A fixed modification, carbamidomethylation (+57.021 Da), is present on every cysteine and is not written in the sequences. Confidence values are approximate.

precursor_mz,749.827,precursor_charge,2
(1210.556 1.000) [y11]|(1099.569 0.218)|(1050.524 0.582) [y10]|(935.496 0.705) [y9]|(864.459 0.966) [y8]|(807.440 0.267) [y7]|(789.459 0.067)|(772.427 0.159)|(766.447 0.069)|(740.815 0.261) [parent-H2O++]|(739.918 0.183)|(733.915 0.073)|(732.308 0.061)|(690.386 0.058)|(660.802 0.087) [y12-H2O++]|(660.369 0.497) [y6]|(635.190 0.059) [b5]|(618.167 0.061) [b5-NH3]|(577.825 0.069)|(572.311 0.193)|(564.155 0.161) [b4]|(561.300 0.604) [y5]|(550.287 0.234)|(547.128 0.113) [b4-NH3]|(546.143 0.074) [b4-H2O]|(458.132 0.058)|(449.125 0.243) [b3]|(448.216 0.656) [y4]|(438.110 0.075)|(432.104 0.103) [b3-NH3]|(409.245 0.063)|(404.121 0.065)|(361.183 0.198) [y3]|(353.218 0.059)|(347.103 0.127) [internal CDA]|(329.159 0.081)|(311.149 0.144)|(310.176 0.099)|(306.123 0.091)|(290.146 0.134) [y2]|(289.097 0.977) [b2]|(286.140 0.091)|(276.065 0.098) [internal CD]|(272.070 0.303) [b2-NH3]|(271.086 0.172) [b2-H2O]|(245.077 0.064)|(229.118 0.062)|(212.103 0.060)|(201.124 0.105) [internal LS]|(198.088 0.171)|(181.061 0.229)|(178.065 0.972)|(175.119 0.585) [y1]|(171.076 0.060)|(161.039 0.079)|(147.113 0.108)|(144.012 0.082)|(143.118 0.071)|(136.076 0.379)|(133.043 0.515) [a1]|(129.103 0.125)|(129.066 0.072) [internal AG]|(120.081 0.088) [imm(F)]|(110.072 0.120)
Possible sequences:
#1 CQCDAGFVLSADR	0.99
Modified residues: only the fixed ones
Chemical formula: C60H95N19O22S2
Monoisotopic mass: 1497.6340 Da
Backbone bonds with an ion: 11 of 12
Protein's organism: Homo sapiens

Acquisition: organism=Homo sapiens. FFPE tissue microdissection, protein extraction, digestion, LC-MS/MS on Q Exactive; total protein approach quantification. Sample details: material: colorectal tissue, microdissected cells (FFPE); clinical group: normal mucosa. Precursor fragmentation: HCD.